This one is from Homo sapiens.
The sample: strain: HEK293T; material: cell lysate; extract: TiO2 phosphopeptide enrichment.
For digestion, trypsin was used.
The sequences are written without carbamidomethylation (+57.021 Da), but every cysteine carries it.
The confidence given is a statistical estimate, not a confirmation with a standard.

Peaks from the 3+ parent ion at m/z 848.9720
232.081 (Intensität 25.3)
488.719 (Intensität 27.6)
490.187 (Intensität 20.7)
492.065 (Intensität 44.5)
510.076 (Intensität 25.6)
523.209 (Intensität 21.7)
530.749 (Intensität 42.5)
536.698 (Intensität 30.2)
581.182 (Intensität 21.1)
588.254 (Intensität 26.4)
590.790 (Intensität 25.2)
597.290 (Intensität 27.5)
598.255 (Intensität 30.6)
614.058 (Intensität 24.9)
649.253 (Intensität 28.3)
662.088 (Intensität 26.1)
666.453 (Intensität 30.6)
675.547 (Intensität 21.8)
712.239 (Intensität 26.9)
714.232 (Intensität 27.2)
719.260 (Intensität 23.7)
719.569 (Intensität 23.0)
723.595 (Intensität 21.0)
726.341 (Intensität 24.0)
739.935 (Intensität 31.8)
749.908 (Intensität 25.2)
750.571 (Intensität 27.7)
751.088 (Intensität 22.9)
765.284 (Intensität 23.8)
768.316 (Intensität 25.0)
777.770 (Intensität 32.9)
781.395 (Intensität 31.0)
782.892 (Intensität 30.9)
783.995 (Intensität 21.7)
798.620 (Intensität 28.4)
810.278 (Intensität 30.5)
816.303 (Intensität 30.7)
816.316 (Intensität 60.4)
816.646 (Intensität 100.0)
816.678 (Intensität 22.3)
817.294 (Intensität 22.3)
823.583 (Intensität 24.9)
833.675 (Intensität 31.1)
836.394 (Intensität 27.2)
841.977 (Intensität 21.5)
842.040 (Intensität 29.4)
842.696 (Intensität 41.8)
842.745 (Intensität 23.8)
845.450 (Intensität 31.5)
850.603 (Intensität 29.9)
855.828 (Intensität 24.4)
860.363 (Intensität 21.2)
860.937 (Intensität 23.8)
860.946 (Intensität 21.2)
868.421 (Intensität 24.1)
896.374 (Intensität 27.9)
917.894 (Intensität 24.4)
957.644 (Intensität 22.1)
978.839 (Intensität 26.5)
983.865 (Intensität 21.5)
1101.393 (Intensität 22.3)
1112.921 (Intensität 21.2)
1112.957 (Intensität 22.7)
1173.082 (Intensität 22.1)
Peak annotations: 530.749 -> y9^2 | 588.254 -> y10^2 +D | 983.865 -> y16^2 | 816.316 -> p-H3PO4^3 | 816.646 -> p-H3PO4^3+i
Best hit: GPS[+79.9663]QEEEDNHS[+79.9663]DEEDRASEPK (prob. 0.50); GPSQEEEDNHS[+79.9663]DEEDRAS[+79.9663]EPK (prob. 0.05)
Precursor neutral mass: 2543.894 Da